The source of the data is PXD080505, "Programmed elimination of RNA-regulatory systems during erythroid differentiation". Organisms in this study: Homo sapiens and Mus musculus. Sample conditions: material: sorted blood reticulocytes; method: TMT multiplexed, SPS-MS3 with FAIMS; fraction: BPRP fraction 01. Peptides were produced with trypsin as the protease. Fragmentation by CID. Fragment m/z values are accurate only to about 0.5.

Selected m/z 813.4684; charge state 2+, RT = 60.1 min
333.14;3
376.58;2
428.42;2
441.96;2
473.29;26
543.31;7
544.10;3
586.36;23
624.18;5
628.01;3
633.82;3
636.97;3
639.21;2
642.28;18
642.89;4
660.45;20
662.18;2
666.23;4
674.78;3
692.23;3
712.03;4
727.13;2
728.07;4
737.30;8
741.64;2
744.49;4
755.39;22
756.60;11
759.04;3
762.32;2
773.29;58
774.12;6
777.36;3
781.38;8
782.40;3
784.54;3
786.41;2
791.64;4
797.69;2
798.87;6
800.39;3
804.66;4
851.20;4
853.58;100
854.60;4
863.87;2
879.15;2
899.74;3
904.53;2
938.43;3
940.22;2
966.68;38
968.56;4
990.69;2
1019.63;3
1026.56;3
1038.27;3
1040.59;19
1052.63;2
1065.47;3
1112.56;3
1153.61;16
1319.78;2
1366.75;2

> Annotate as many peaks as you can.
473.29  y2+ +PK[+229.1629]
586.36  y3+ +I
853.58  y6+ +PAV
966.68  y7+ +I
660.45  b6+
773.29  b7+ +I
1040.59  b10+ +PAV
1153.61  b11+ +I
543.31  b5-H2O+
642.28  b6-H2O+
755.39  b7-H2O+
804.66  p-H2O++
774.12  b7+ isotope
854.60  y6+ isotope

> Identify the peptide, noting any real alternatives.
DSEQTVIPAVIPK[+229.1629] - confident

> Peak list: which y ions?
y2, y3, y6 and y7.

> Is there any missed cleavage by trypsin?
Count: 0.

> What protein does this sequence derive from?
Serine/threonine-protein kinase WNK1 (Wnk1, P83741, Mus musculus), residues 1978 to 1990.